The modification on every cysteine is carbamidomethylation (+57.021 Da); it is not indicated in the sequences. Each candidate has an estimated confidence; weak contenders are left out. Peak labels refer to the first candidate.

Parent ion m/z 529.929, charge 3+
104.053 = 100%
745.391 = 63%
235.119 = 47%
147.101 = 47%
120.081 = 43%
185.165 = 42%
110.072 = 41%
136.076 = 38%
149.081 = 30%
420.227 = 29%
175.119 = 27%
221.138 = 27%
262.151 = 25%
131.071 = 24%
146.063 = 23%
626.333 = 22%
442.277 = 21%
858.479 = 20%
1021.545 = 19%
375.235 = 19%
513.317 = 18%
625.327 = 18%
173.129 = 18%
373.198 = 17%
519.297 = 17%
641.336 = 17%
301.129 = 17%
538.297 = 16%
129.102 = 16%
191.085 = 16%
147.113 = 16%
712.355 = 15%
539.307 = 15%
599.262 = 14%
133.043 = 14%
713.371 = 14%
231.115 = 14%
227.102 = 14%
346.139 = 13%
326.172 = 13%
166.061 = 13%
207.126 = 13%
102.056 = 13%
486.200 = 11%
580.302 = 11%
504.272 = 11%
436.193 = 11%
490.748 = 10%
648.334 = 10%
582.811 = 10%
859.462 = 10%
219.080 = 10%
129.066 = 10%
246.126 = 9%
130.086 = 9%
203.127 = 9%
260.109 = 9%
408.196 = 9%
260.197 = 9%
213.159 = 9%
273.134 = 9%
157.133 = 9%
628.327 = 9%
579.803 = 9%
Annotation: 147.11 is y1 +K | 260.20 is y2 +I | 420.23 is y3 +C | 519.30 is y4 +V | 648.33 is y5 +E | 745.39 is y6 +P | 373.20 is y6++ | 858.48 is y7 +L | 1021.55 is y8 +Y | 579.80 is y9++ +H | 628.33 is y10++ +P | 219.08 is b2 +MS | 129.10 is y1-H2O | 130.09 is y1-NH3 | 191.09 is a2 | 326.17 is internal PEV | 436.19 is internal SNPH | 486.20 is internal PEVC | 102.06 is imm E | 104.05 is imm M | 110.07 is imm H | 133.04 is imm C(cam) | 136.08 is imm Y | 580.30 is y9++ 13C
Assignment: MSNPHYLPEVCIK
Reliability: very high
Elemental formula: C70H110N18O20S2 | Calculated monoisotopic mass: 1586.7585 Da | Backbone bonds with an ion: 11 of 12 | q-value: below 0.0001 | Protein match: AAA+ ATPase domain-containing protein (CHLRE_14g627576v5, A0A2K3CYE9) | Position in protein: 3223-3235 | Species: Chlamydomonas reinhardtii

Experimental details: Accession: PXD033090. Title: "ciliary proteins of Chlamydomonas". Source species: Chlamydomonas reinhardtii. The sample: strain: 21gr (CC-1690, mt+); genotype: wild type; material: cilia. Digested with trypsin. These are HCD spectra acquired on Q Exactive HF.